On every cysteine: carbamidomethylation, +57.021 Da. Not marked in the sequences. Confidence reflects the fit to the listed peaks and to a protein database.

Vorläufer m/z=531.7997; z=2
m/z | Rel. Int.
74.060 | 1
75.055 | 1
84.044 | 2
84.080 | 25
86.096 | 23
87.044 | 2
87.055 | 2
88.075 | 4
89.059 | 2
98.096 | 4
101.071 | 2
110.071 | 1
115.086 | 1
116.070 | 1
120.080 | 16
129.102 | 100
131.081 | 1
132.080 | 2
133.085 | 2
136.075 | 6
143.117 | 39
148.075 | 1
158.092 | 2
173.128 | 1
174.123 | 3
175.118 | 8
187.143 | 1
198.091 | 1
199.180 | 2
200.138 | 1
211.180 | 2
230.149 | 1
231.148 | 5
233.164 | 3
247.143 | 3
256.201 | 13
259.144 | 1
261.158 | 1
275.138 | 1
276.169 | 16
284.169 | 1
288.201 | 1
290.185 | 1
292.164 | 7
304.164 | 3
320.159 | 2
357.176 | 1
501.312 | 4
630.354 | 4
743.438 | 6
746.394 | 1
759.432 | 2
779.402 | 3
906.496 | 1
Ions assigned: none made
Assignment: no peptide assigned
Measured neutral mass: 1061.585 Da

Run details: Conditions of this sample: genotype: wild type. The digestion used trypsin. How were the ions fragmented? By HCD.